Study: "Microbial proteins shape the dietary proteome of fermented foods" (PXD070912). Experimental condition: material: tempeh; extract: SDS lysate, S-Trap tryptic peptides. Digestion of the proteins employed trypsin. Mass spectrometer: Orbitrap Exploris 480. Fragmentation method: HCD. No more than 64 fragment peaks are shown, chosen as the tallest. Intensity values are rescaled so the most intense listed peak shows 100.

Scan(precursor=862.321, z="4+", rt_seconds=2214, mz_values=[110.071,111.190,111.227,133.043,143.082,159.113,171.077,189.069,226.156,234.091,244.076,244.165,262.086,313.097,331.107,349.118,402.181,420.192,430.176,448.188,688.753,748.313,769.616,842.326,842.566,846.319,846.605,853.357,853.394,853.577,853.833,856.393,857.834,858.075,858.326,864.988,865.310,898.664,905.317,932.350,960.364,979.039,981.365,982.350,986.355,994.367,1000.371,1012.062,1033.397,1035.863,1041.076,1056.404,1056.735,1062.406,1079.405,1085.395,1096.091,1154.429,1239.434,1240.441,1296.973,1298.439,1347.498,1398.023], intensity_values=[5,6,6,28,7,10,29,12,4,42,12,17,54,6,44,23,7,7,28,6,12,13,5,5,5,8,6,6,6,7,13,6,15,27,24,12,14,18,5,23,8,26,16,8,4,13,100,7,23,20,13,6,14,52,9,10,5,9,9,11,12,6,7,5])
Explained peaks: 244.165 y2 +PK; 748.313 y6; 1079.405 y9 +GC(+57.02)N; 1239.434 y10 +C(+57.02); 688.753 y11++ +H; 905.317 y15++; 1035.863 y17++ +TC(+57.02); 1085.395 y18++ +V; 769.616 y19+++ +H; 1296.973 y23++; 864.988 y23+++; 1347.498 y24++ +T; 898.664 y24+++; 1398.023 y25++ +T; 932.350 y25+++; 981.365 y26+++ +M(+15.99); 1000.371 y27+++ +G; 1033.397 y28+++ +V; 1062.406 y29+++ +S; 1096.091 y30+++ +T; 262.086 b2 +C(+57.02)T; 349.118 b3 +S; 448.188 b4 +V; 226.156 y2-H2O; 244.076 b2-H2O; 331.107 b3-H2O; 430.176 b4-H2O; 853.833 b17-H2O++; 133.043 a1; 234.091 a2; 420.192 a4; 846.319 prec-CH4SO++++; 857.834 prec-H2O++++; 858.075 prec-NH3++++; 110.071 imm H; 858.326 prec-NH3++++ iso1; 1240.441 y10 iso1
Assignment: C(+57.02)TSVGM(+15.99)TTGGGN(+0.98)HVTC(+57.02)SC(+57.02)GEHC(+57.02)GC(+57.02)NPC(+57.02)SC(+57.02)PK (0.90)
Calculated mass: 3445.2437 Da
Explained intensity: 74%
Bonds covered: 17 of 30
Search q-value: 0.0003
Observed mass: 3445.255 Da
Stretches of unproven order: G9-N12, T15-C16, S17-E20, G23-N25, P26-C29, P30-K31